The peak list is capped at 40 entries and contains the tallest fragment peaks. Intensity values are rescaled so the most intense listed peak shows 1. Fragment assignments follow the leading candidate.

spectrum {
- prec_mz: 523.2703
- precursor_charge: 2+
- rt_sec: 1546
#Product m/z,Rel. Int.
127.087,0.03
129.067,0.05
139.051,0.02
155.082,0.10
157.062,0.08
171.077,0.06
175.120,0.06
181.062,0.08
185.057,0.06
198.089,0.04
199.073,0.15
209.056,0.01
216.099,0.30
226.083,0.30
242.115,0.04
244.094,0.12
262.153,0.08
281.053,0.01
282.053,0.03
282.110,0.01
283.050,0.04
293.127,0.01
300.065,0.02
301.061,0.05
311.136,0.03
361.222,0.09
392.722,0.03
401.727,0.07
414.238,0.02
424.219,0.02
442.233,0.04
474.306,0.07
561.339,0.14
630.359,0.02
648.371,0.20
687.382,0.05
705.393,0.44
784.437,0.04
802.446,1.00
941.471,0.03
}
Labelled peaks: 175.120 -> y1 +R | 262.153 -> y2 +S | 361.222 -> y3 +V | 474.306 -> y4 +L | 561.339 -> y5 +S | 648.371 -> y6 +S | 705.393 -> y7 +G | 802.446 -> y8 +P | 401.727 -> y8²⁺ | 244.094 -> b2 +NE | 630.359 -> y6-H2O | 687.382 -> y7-H2O | 784.437 -> y8-H2O | 392.722 -> y8-H2O²⁺ | 226.083 -> b2-H2O | 216.099 -> a2 | 127.087 -> PG-CO internal | 155.082 -> PG internal | 242.115 -> PGS internal | 442.233 -> PGSSL internal
Match: NEPGSSLVSR
Probability: 99%
Lower-ranked matches: -
Calculated monoisotopic mass: 1044.5200 Da | Error: +5.8 ppm

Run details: Organism: Homo sapiens. Precursor fragmentation: HCD.